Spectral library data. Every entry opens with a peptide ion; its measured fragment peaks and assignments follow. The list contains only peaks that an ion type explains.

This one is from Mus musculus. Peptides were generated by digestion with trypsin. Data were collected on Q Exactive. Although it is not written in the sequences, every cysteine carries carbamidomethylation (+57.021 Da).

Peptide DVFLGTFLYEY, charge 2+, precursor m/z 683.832
(293.113 1000) y2-18;
(136.076 813) imm Y;
(182.081 739) y1;
(120.081 514) imm F;
(187.108 502) a2;
(215.103 406) b2;
(362.170 338) b3;
(762.381 177) b7-18;
(261.160 147) int FL;
(288.134 134) int GTF-18;
(233.165 111) int FL-28;
(615.313 108) b6-18;
(419.230 94) int FLGT;
(875.465 92) b8-18;
(306.145 76) int GTF;
(475.257 74) b4;
(311.124 64) y2;
(780.394 63) b7;
(277.155 59) int LY;
(474.186 57) y3;
(249.159 53) int LY-28;
(893.476 46) b8;
(249.123 40) int TF;
(633.322 35) b6;
(1038.528 35) b9-18;
(247.144 34) int VF;
(406.198 33) int LYE;
(553.265 27) int FLYE;
(525.273 27) int TFLY
Confidence: secure, 99%